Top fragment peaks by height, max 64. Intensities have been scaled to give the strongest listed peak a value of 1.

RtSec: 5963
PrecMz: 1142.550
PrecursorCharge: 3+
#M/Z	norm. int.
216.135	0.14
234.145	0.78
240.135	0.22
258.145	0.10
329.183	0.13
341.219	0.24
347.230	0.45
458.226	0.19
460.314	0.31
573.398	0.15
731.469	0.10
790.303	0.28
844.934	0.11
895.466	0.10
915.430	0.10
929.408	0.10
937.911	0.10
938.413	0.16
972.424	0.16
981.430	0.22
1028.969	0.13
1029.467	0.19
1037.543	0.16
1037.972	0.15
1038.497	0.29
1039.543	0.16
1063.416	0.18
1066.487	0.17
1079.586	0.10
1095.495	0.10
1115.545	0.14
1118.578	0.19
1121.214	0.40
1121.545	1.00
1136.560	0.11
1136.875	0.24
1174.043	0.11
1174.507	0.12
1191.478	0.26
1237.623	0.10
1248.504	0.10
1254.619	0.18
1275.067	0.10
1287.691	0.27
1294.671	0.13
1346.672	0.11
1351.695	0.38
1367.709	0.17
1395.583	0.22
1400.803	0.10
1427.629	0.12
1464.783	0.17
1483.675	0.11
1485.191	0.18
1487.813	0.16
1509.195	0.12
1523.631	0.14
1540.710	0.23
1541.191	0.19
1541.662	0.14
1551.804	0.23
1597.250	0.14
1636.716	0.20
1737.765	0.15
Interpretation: KEAEGC[Carbamidomethyl]DC[Carbamidomethyl]LQGFQLTHSLGGGTGSGM[Oxidation]GTLLISK
Match confidence: 99%
Could also be: -
Mods: carbamidomethylation on C6, carbamidomethylation on C8 and oxidation on M26; Backbone bonds with an ion: 21 of 32; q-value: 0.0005; Measured neutral mass: 3424.628 Da; Order not fixed by the main ion series: K1-E2, G5-D7, C8-L9, G20-T22, G23-M26, G27-T28, S32-K33
Fragment matches: y2 = 234.145, y3 = 347.230, y4 = 460.314, y5 = 573.398, y7 = 731.469, y11 = 1079.586, y14 = 1294.671, y15 = 1351.695, y16 = 1464.783, y17 = 1551.804, y18^2 = 844.934, y19^2 = 895.466, b2 = 258.145, b3 = 329.183, b4 = 458.226, b7 = 790.303, b9 = 1063.416, b10 = 1191.478, b11 = 1248.504, b12 = 1395.583, b13 = 1523.631, b14 = 1636.716, b15 = 1737.765, b16^2 = 937.911, b17^2 = 981.430, b18^2 = 1037.972, b19^2 = 1066.487, b22^2 = 1174.043, b29^2 = 1483.675, y2-H2O = 216.135, y15-CH4SO = 1287.691, y17-CH4SO = 1487.813, y30-NH3^2 = 1540.710, b2-H2O = 240.135, b16-NH3^2 = 929.408, b17-H2O^2 = 972.424, b18-H2O^2 = 1028.969, b18-NH3^2 = 1029.467, precursor-CH4SO^3 = 1121.214, precursor-NH3^3 = 1136.875, b16^2 M+1 = 938.413, precursor-CH4SO^3 M+1 = 1121.545

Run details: The digestion used trypsin. For these measurements the instrument was Q Exactive.